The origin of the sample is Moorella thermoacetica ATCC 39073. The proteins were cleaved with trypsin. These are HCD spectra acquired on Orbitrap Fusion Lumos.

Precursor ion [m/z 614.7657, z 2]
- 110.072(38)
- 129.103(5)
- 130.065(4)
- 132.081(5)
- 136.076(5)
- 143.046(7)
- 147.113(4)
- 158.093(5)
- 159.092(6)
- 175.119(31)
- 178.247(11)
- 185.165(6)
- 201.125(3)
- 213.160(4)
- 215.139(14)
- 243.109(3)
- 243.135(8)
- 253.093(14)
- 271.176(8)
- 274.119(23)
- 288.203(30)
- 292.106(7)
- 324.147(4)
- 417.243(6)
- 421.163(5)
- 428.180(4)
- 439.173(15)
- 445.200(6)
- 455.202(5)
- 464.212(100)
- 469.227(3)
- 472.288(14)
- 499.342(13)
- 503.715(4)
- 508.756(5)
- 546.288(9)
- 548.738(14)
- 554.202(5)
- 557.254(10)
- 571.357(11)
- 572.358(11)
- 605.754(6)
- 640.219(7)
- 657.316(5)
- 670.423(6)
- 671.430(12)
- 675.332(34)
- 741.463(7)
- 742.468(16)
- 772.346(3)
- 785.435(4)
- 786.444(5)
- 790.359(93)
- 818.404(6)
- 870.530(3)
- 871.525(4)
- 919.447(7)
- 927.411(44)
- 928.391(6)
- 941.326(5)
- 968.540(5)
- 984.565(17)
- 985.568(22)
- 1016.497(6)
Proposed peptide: DWHDEEELR
Est. probability: 0.99
Chemical formula: C52H73N15O20 | Error: +1.0 ppm | Intensity explained: 63% | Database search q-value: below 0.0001 | Order not fixed by the main ion series: none
Annotated peaks:
- 110.072(38) [imm(H)]
- 129.103(5) [?]
- 130.065(4) [?]
- 132.081(5) [?]
- 136.076(5) [?]
- 143.046(7) [?]
- 147.113(4) [?]
- 158.093(5) [y(1)-NH3]
- 159.092(6) [imm(W)]
- 175.119(31) [y(1)]
- 178.247(11) [?]
- 185.165(6) [?]
- 201.125(3) [?]
- 213.160(4) [?]
- 215.139(14) [?]
- 243.109(3) [?]
- 243.135(8) [?]
- 253.093(14) [HD internal]
- 271.176(8) [y(2)-NH3]
- 274.119(23) [a(2)]
- 288.203(30) [y(2)]
- 292.106(7) [?]
- 324.147(4) [WH internal]
- 417.243(6) [y(3)]
- 421.163(5) [b(3)-H2O]
- 428.180(4) [?]
- 439.173(15) [b(3)]
- 445.200(6) [?]
- 455.202(5) [?]
- 464.212(100) [y(7)++]
- 469.227(3) [?]
- 472.288(14) [?]
- 499.342(13) [?]
- 503.715(4) [?]
- 508.756(5) [?]
- 546.288(9) [y(4)]
- 548.738(14) [y(8)-NH3++]
- 554.202(5) [b(4)]
- 557.254(10) [y(8)++]
- 571.357(11) [?]
- 572.358(11) [?]
- 605.754(6) [?]
- 640.219(7) [?]
- 657.316(5) [y(5)-H2O]
- 670.423(6) [?]
- 671.430(12) [?]
- 675.332(34) [y(5)]
- 741.463(7) [?]
- 742.468(16) [?]
- 772.346(3) [y(6)-H2O]
- 785.435(4) [?]
- 786.444(5) [?]
- 790.359(93) [y(6)]
- 818.404(6) [?]
- 870.530(3) [?]
- 871.525(4) [?]
- 919.447(7) [?]
- 927.411(44) [y(7)]
- 928.391(6) [?]
- 941.326(5) [b(7)]
- 968.540(5) [?]
- 984.565(17) [?]
- 985.568(22) [?]
- 1016.497(6) [?]
Another precursor seems to contribute: LEGGQAVVPTVR, charge 2, m/z 613.35; its peaks: 243.135 = b(2) | 472.288 = y(4) | 571.357 = y(5) | 670.423 = y(6) | 741.463 = y(7)